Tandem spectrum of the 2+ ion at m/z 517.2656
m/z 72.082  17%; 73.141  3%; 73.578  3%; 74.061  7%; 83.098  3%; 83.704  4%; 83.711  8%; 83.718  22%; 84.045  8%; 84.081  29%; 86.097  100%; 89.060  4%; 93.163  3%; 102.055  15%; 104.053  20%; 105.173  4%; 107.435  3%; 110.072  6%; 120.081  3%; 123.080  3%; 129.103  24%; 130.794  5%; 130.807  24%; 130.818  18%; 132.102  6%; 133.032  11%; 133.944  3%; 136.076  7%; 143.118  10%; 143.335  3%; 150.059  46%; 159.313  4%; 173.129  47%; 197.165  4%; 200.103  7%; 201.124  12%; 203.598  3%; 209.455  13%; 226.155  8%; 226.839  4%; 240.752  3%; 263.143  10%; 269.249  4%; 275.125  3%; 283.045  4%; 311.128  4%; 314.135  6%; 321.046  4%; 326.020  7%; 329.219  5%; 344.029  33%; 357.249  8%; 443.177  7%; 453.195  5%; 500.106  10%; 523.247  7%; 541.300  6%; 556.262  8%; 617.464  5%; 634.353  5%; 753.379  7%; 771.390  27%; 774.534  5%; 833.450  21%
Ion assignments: 74.061 imm T, 84.045 imm E-18, 84.081 imm K-17, 86.097 imm L/I, 102.055 imm E, 104.053 imm M, 150.059 y_1, 263.143 y_2, 314.135 internal PDT, 329.219 b_3, 443.177 internal PDTE, 541.300 b_5, 556.262 internal PDTEL, 753.379 b_7-18, 771.390 b_7
Peptide: KSLPDTELM
ID confidence: confident, 98%
Theoretical neutral mass: 1032.5161 Da
Precursor mass error: +0.5 ppm
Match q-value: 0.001
Protein: Proliferation marker protein Ki-67 (MKI67, P46013)
Position in protein: 968-976
Order not fixed by the main ion series: K1-L3, P4-D5, T6-E7

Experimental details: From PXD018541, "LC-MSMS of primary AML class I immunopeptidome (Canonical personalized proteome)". Species: Homo sapiens. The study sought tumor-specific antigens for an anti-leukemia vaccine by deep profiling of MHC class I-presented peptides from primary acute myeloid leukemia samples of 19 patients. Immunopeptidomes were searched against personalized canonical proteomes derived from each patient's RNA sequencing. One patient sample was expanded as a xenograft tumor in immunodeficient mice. Recorded for this sample: material: leukemic blasts; clinical group: acute myeloid leukemia; extract: MHC class I peptides. Digestion enzyme: none used. Instrument of acquisition: Q Exactive HF.